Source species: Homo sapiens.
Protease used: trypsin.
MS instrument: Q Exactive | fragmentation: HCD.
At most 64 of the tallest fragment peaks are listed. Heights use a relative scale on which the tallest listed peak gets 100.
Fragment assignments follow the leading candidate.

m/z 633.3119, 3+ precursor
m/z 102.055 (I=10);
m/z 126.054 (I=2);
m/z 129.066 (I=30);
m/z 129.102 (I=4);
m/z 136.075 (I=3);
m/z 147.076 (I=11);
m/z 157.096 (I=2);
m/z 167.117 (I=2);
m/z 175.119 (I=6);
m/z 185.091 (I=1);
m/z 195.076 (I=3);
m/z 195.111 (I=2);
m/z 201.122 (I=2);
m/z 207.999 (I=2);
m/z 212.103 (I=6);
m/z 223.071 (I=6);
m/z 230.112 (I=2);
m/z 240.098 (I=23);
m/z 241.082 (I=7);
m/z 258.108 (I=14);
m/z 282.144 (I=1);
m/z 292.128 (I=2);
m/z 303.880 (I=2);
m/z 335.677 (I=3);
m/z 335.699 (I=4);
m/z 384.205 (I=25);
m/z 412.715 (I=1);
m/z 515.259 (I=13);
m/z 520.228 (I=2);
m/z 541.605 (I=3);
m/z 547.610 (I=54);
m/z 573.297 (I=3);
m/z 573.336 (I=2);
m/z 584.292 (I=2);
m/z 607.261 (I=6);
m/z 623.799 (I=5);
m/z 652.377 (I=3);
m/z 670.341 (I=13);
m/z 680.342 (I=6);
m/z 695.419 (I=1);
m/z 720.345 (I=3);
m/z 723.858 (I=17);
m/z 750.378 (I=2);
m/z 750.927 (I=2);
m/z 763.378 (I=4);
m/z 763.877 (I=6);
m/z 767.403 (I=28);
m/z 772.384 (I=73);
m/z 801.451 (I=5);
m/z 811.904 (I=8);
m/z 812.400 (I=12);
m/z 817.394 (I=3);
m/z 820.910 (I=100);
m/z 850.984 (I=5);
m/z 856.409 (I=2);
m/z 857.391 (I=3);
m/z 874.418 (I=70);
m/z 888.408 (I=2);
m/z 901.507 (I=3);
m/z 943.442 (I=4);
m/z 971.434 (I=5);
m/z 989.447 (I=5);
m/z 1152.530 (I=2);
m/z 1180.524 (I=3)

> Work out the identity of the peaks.
175.119 = y_1, 520.228 = y_4, 607.261 = y_5, 720.345 = y_6, 817.394 = y_7, 874.418 = y_8, 989.447 = y_9, 623.799 = y_11^2+, 680.342 = y_12^2+, 723.858 = y_13^2+, 772.384 = y_14^2+, 515.259 = y_14^3+, 820.910 = y_15^2+, 547.610 = y_15^3+, 258.108 = b_2, 856.409 = y_8-H2O, 857.391 = y_8-NH3, 971.434 = y_9-H2O, 763.378 = y_14-H2O^2+, 763.877 = y_14-NH3^2+, 811.904 = y_15-H2O^2+, 812.400 = y_15-NH3^2+, 240.098 = b_2-H2O, 241.082 = b_2-NH3, 102.055 = a_1, 230.112 = a_2, 157.096 = internal-PS-CO, 167.117 = internal-PP-CO, 185.091 = internal-PS, 195.111 = internal-PP, 201.122 = internal-SL, 282.144 = internal-PPS, 652.377 = internal-PPSLTR

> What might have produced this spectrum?
EQPPSLTRN[+0.9840]GPLSC[+57.0215]GQR (prob. 99%)